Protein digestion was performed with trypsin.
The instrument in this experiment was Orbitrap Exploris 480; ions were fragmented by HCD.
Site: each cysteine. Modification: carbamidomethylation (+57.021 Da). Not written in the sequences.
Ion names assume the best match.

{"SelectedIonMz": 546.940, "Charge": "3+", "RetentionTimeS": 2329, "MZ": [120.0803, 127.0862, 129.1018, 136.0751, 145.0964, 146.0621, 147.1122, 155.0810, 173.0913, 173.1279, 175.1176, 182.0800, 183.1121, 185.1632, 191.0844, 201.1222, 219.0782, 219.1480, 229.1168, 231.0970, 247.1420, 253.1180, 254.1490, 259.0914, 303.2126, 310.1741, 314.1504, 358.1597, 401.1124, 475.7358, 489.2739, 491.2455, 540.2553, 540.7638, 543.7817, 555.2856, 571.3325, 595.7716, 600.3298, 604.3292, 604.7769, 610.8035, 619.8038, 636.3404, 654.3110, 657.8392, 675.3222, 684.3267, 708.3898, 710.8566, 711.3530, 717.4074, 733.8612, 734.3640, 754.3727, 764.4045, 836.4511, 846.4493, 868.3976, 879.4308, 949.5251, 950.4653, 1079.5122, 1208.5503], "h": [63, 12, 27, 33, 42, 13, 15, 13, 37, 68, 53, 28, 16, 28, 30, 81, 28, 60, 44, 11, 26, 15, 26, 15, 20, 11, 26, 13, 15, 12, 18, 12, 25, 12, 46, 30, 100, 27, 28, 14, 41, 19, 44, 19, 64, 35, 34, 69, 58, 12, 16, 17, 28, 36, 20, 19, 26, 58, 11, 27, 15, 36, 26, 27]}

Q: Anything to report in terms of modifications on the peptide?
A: No, nothing to report.

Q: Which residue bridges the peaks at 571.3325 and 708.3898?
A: The gap is 137.0573, which matches histidine (H), residue mass 137.0589.

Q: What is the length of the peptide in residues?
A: 13 residues long.

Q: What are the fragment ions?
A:
175.1176,y1
571.3325,y4
708.3898,y5
836.4511,y6
949.5251,y7
555.2856,y8^2
619.8038,y9^2
684.3267,y10^2
733.8612,y11^2
173.0913,b2
610.8035,y9-H2O^2
675.3222,y10-H2O^2
155.0810,b2-H2O
254.1490,b3-H2O
145.0964,a2
358.1597,internal-VEE
734.3640,y11^2 iso1

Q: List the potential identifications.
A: {"ATVEECLQHPWIR": 0.99}